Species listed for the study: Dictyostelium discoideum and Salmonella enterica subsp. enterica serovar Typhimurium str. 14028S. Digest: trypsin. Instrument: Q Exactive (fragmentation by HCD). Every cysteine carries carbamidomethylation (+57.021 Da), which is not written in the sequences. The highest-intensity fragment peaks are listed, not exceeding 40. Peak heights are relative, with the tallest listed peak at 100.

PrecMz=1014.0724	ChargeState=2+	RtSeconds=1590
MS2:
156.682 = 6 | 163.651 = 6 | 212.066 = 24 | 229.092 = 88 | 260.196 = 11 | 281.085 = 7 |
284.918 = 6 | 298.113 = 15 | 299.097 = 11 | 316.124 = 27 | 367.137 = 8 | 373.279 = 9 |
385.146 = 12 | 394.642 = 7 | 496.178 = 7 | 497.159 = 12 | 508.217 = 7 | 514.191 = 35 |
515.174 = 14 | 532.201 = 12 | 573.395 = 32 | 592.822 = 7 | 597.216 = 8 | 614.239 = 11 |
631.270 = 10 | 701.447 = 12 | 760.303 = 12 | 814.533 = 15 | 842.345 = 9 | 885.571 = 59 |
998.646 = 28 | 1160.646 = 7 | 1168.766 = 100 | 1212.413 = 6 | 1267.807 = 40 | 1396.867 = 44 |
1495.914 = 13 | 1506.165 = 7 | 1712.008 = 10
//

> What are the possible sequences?
NNSSEVEVGLIALQSLLLK
Posterior probability: 99%
Close rivals: nothing close

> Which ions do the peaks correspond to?
260.196 y2; 373.279 y3; 573.395 y5; 701.447 y6; 814.533 y7; 885.571 y8; 998.646 y9; 1168.766 y11; 1396.867 y13; 1712.008 y16; 229.092 b2; 316.124 b3; 532.201 b5; 631.270 b6; 760.303 b7; 212.066 b2-NH3; 298.113 b3-H2O; 299.097 b3-NH3; 385.146 b4-H2O; 514.191 b5-H2O; 515.174 b5-NH3; 614.239 b6-NH3; 842.345 b8-NH3

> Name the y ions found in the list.
y2, y3, y5, y6, y7, y8, y9, y11, y13 and y16.

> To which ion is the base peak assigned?
The signal at m/z 1168.766 is annotated y11: the last 11 residues (GLIALQSLLLK), charge 1+.

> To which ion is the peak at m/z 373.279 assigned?
It is y3 at m/z 373.279: the last 3 residues (LLK), charge 1+.